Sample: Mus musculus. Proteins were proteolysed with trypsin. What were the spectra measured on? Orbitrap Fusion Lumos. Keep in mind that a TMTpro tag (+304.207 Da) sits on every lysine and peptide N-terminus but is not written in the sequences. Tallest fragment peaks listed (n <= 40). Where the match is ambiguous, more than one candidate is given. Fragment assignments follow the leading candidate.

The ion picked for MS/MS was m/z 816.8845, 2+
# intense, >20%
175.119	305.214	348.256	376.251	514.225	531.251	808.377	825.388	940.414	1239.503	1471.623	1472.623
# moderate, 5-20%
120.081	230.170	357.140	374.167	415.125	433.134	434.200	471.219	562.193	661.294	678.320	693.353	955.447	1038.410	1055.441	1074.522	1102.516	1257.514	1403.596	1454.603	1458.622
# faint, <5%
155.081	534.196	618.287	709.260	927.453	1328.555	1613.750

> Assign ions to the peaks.
175.119: y1 +R, 434.200: y4 +GSD, 531.251: y5 +P, 678.320: y6 +F, 825.388: y7 +F, 940.414: y8 +D, 1055.441: y9 +D, 1257.514: y10 +W[Oxidation], 376.251: b1 +A, 693.353: b3 +W[Oxidation]D, 808.377: b4 +D, 955.447: b5 +F, 1102.516: b6 +F, 514.225: y5-NH3, 661.294: y6-NH3, 1038.410: y9-NH3, 1239.503: y10-H2O, 348.256: a1, 927.453: a5, 1074.522: a6, 155.081: int(PG), 357.140: int(PGSD), 433.134: int(W[Oxidation]DD), 120.081: imm(F), 305.214: cleaved tag

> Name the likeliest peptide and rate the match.
AW[Oxidation]DDFFPGSDR, fairly high